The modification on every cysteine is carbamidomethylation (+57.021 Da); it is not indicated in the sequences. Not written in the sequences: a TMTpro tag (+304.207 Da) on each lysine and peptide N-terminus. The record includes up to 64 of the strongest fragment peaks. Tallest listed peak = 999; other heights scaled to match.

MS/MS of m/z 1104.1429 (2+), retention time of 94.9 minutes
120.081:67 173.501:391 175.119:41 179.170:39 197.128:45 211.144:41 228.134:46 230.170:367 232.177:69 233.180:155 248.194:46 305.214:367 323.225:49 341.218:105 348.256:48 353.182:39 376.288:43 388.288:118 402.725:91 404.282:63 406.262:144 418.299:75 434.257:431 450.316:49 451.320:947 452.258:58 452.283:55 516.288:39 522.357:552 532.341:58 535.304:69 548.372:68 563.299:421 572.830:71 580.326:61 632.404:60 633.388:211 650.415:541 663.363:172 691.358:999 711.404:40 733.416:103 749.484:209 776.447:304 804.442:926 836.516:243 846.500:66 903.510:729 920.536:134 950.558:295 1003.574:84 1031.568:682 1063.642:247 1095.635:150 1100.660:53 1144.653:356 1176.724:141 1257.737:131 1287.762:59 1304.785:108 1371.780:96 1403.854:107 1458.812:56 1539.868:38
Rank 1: EEQIVQLLNSVQAK [99%]
Calculated mass: 2206.2818 Da | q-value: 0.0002 | Protein: ATP-dependent DNA/RNA helicase DHX36 (Dhx36, D4A2Z8) | Position in protein: 84-97 | Taxon: Rattus norvegicus | Stretches of unproven order: none
Annotated peaks: 691.358 is b3, 451.320 is y1, 804.442 is b4, 903.510 is b5, 1031.568 is b6, 522.357 is y2, 650.415 is y3, 434.257 is b1, 563.299 is b2, 305.214 is whole tag, 1144.653 is b7, 776.447 is a4, 950.558 is y6, 1063.642 is y7, 836.516 is y5, 633.388 is y3-NH3, 749.484 is y4, 663.363 is a3, 1095.635 is parent-NH3²⁺, 406.262 is a1, 1176.724 is y8, 1257.737 is b8, 1304.785 is y9, 1403.854 is y10, 341.218 is internal QIV, 1371.780 is b9, 1003.574 is a6, 535.304 is a2, 632.404 is y3-H2O, 1287.762 is y9-NH3, 1458.812 is b10, 228.134 is internal VQ, 1539.868 is b11-H2O

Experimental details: Organism: Rattus norvegicus. Experimental condition: material: whole brain. The digesting enzyme was trypsin. Fragment spectra were generated by HCD and measured on Orbitrap Fusion.